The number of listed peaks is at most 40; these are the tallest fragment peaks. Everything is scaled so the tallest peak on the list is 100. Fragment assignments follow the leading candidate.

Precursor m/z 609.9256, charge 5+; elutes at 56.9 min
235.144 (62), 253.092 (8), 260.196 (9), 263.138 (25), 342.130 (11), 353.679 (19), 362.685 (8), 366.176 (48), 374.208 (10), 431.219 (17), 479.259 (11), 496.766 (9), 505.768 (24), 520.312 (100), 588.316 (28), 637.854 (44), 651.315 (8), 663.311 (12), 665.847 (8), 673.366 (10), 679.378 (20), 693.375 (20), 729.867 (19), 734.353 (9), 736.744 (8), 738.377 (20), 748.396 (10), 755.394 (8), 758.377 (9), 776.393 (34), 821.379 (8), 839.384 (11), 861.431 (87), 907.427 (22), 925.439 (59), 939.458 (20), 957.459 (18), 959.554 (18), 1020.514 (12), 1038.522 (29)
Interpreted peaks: 253.09 int. DH | 260.20 y2 | 342.13 int. PED | 366.18 b3 | 374.21 int. PYL | 431.22 y7^2 | 479.26 b4 | 520.31 y4 | 588.32 y10^2 | 637.85 y11^2 | 673.37 y12^2 | 729.87 b13^2 | 821.38 b8-H2O | 839.38 b8 | 861.43 y7
First choice: LDHIDGTSLQHLQK(+114.04)AVSVKPEDPYLK
Probability correct: 90%
Molecular formula: C135H217N37O43 | Precursor error: -0.5 ppm | Backbone bonds with an ion: 10 of 25 | Protein match: Interferon induced protein with tetratricpeptide repeats 1B like 1 (Ifit1bl1, E9PXF7) | Protein positions: 193-218 | Protein's organism: Mus musculus | Neutral mass: 3044.592 Da | Residues whose order the peaks leave open: L1-H3, D5-S8, L9-Q13, S17-K19, P20-D22, P23-Y24, L25-K26

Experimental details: Organism of origin: Mus musculus. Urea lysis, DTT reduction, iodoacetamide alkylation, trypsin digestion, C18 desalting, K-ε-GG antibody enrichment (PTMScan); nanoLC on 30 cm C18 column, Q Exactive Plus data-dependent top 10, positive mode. Sample details: material: macrophages; treatment: lipopolysaccharide; extract: K-ε-GG ubiquitin remnant peptide enrichment. The peptides come from proteins digested with trypsin. MS2 fragmentation method: HCD.